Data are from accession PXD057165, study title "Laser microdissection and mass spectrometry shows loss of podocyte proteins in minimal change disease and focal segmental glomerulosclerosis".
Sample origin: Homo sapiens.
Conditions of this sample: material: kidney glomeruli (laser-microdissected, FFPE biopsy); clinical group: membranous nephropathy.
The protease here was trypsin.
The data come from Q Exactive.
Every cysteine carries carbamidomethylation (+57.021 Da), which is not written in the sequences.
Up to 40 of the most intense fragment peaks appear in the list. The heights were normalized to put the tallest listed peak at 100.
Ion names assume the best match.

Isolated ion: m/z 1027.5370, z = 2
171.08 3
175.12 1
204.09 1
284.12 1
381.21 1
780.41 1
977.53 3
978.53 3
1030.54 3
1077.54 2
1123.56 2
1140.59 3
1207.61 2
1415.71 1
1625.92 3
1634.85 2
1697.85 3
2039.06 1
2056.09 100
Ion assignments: 381.21 y3 | 977.53 y9 | 1077.54 b9 | 1123.56 y10-NH3 | 1140.59 y10 | 1415.71 y12 | 1697.85 y15
Proposed peptides:
1. LKDPANFQYPAESVLAYK (prob. 90%)
Modified residues: none
Theoretical neutral mass: 2053.0520 Da
Share of listed intensity explained: 12%
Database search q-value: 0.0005
Taxon: Homo sapiens
Observed mass: 2053.059 Da
Order not shown by the fragments: L1-D3, P4-N6, F7-Q8, P10-L15, A16-K18